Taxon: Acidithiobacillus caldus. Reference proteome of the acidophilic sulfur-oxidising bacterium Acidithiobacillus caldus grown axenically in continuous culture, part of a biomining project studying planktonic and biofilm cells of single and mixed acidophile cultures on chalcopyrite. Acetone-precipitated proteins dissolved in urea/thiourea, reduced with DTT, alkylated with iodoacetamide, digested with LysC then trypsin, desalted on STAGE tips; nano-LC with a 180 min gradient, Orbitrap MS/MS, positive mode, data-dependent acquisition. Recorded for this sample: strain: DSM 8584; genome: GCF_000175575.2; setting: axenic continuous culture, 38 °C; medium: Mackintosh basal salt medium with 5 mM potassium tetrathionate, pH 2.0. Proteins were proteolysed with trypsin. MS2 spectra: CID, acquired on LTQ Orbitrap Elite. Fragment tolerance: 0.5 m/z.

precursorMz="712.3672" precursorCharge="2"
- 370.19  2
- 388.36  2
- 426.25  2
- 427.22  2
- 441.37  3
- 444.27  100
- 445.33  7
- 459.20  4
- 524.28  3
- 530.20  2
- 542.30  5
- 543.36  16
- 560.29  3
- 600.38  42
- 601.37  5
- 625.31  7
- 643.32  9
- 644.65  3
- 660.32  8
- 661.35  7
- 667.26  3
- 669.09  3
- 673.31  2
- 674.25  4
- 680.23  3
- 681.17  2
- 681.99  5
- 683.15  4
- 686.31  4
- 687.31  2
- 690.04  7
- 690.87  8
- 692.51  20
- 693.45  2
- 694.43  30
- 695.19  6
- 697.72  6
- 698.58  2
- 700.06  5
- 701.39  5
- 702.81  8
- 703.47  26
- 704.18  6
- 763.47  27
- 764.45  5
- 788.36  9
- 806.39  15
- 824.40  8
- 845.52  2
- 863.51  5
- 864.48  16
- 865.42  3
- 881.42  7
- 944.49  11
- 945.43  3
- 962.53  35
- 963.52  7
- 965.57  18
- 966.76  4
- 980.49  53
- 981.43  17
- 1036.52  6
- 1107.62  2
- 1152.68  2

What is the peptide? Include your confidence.
ASSAAATTYGVPATR
Estimated confidence: 99%

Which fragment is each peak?
370.19 is b5-H2O | 426.25 is y4-H2O | 427.22 is y4-NH3 | 444.27 is y4 | 445.33 is y4 isotope | 459.20 is b6 | 542.30 is b7-H2O | 543.36 is y5 | 560.29 is b7 | 600.38 is y6 | 601.37 is y6 isotope | 643.32 is b8-H2O | 661.35 is b8 | 703.47 is parent-H2O^2+ | 763.47 is y7 | 764.45 is y7 isotope | 806.39 is b9-H2O | 824.40 is b9 | 863.51 is b10-H2O | 864.48 is y8 | 865.42 is y8 isotope | 881.42 is b10 | 962.53 is b11-H2O | 963.52 is b11-H2O isotope | 965.57 is y9 | 966.76 is y9 isotope | 980.49 is b11 | 981.43 is b11 isotope | 1036.52 is y10 | 1107.62 is y11

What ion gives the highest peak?
You are looking at y4 at m/z 444.27, which corresponds to the last 4 residues (PATR), charge 1+.

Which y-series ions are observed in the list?
y4, y5, y6, y7, y8, y9, y10 and y11.

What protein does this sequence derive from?
Pilus assembly protein FimV (BAE27_00580, A0A1E7YR21), residues 118 to 132.